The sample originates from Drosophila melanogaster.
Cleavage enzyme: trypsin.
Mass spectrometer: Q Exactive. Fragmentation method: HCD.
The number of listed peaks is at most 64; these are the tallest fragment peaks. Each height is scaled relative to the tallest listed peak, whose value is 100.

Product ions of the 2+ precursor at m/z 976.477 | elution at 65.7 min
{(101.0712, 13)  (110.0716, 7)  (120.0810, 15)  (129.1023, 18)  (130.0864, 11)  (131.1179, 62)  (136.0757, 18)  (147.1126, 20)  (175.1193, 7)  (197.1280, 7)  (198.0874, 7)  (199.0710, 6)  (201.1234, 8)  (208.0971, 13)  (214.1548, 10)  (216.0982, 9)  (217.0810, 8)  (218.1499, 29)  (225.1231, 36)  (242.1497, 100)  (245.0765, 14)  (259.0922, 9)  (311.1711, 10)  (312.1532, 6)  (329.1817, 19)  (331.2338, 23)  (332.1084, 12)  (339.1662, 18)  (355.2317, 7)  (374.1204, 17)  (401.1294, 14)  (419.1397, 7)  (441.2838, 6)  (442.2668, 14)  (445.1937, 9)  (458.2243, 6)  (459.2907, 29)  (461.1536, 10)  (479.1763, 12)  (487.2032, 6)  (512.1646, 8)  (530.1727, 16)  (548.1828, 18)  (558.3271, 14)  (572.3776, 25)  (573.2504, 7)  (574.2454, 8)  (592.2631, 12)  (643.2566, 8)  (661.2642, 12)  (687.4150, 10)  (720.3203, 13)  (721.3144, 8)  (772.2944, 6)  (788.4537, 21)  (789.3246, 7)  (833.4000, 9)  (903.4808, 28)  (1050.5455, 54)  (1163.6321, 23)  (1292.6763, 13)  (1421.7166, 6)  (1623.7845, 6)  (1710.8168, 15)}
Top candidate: LQSSDEEIFDTDIQIAK
Confidence in the match: 99%
Elemental formula: C84H134N20O33 | Calculated mass: 1950.9422 Da | Backbone bonds with an ion: 13 of 16 | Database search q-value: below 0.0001 | Protein: GEO01111p1 (SkpA, O77430) | Precursor neutral mass: 1950.939 Da | Order not fixed by the main ion series: L1-Q2, S4-D5, T11-D12
What each peak is:
{(101.0712, 13) [Q immonium]  (110.0716, 7) [unknown]  (120.0810, 15) [F immonium]  (129.1023, 18) [y1-H2O]  (130.0864, 11) [y1-NH3]  (131.1179, 62) [unknown]  (136.0757, 18) [unknown]  (147.1126, 20) [y1]  (175.1193, 7) [unknown]  (197.1280, 7) [unknown]  (198.0874, 7) [internal-QS-H2O]  (199.0710, 6) [internal-DT-H2O]  (201.1234, 8) [y2-NH3]  (208.0971, 13) [unknown]  (214.1548, 10) [a2]  (216.0982, 9) [internal-QS]  (217.0810, 8) [internal-DT]  (218.1499, 29) [y2]  (225.1231, 36) [b2-NH3]  (242.1497, 100) [b2]  (245.0765, 14) [internal-DE]  (259.0922, 9) [internal-EE]  (311.1711, 10) [b3-H2O]  (312.1532, 6) [b3-NH3]  (329.1817, 19) [b3]  (331.2338, 23) [y3]  (332.1084, 12) [internal-SDE]  (339.1662, 18) [unknown]  (355.2317, 7) [internal-IQI]  (374.1204, 17) [internal-DEE]  (401.1294, 14) [unknown]  (419.1397, 7) [internal-SSDE]  (441.2838, 6) [y4-H2O]  (442.2668, 14) [y4-NH3]  (445.1937, 9) [internal-DTDI]  (458.2243, 6) [internal-TDIQ]  (459.2907, 29) [y4]  (461.1536, 10) [internal-SDEE]  (479.1763, 12) [internal-FDTD]  (487.2032, 6) [internal-DEEI]  (512.1646, 8) [unknown]  (530.1727, 16) [unknown]  (548.1828, 18) [unknown]  (558.3271, 14) [unknown]  (572.3776, 25) [y5]  (573.2504, 7) [unknown]  (574.2454, 8) [unknown]  (592.2631, 12) [unknown]  (643.2566, 8) [b6-NH3]  (661.2642, 12) [unknown]  (687.4150, 10) [unknown]  (720.3203, 13) [unknown]  (721.3144, 8) [unknown]  (772.2944, 6) [b7-NH3]  (788.4537, 21) [y7]  (789.3246, 7) [b7]  (833.4000, 9) [unknown]  (903.4808, 28) [y8]  (1050.5455, 54) [y9]  (1163.6321, 23) [y10]  (1292.6763, 13) [y11]  (1421.7166, 6) [y12]  (1623.7845, 6) [y14]  (1710.8168, 15) [y15]}